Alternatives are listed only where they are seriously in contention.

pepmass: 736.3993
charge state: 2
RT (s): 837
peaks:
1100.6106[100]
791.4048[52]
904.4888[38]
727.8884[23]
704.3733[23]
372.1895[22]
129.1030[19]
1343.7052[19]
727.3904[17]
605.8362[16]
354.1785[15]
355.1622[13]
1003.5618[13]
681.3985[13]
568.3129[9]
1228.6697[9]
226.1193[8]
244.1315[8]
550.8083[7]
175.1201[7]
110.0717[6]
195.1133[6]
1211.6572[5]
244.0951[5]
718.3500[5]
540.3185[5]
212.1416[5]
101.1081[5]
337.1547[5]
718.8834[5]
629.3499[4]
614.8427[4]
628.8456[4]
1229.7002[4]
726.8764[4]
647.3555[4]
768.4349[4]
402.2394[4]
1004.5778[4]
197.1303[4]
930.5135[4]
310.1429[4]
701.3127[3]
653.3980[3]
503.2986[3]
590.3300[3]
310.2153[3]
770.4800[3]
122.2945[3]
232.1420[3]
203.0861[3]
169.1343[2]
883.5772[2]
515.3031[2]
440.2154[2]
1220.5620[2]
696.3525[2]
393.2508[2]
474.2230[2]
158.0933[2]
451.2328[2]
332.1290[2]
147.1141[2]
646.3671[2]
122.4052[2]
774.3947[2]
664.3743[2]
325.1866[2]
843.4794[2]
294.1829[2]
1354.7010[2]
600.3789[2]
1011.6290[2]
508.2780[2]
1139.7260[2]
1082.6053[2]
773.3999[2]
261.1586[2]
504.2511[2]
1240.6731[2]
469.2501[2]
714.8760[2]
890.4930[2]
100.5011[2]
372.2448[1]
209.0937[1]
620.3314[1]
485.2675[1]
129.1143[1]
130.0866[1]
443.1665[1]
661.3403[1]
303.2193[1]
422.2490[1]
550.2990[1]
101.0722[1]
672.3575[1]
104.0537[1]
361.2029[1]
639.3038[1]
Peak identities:
| m/z | ion |
|---|---|
| 175.12 | y1 |
| 232.14 | y2 |
| 503.30 | y5 |
| 590.33 | y6 |
| 647.36 | y7 |
| 704.37 | y8 |
| 791.40 | y9 |
| 904.49 | y10 |
| 1003.56 | y11 |
| 1100.61 | y12 |
| 550.81 | y12++ |
| 1228.67 | y13 |
| 614.84 | y13++ |
| 1343.71 | y14 |
| 672.36 | y14++ |
| 244.13 | b2 |
| 372.19 | b3 |
| 469.25 | b4 |
| 568.31 | b5 |
| 681.40 | b6 |
| 768.43 | b7 |
| 1240.67 | b13 |
| 158.09 | y1-NH3 |
| 629.35 | y7-H2O |
| 773.40 | y9-H2O |
| 1082.61 | y12-H2O |
| 1211.66 | y13-NH3 |
| 605.84 | y13-H2O++ |
| 226.12 | b2-H2O |
| 354.18 | b3-H2O |
| 355.16 | b3-NH3 |
| 451.23 | b4-H2O |
| 550.30 | b5-H2O |
| 664.37 | b6-NH3 |
| 101.11 | a1 |
| 540.32 | a5 |
| 653.40 | a6 |
| 727.39 | p-H2O++ |
| 727.89 | p-NH3++ |
| 169.13 | internal PV-CO |
| 197.13 | internal PV |
| 244.10 | internal DQ |
| 310.22 | internal PVL |
| 325.19 | internal QPV |
| 440.22 | internal DQPV |
| 101.07 | imm. Q |
| 129.11 | imm. R |
Plausible peptides:
* KDQPVLSGGSGTLGR 0.99
Mods: none; Chemical formula: C61H106N20O22; Bonds covered: 12 of 14; Protein match: Uncharacterized protein (DVU_1219, Q72CR4); Measured neutral mass: 1470.784 Da; Stretches of unproven order: G11-L13

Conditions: The study covers Nitratidesulfovibrio vulgaris str. Hildenborough and Methanococcus maripaludis S2. Sample details: material: whole cells; medium: CCMA medium, anaerobic, 37 °C; time: stationary phase. Digest: trypsin. The fragmentation method was HCD, and the measurements were made on Orbitrap Exploris 480.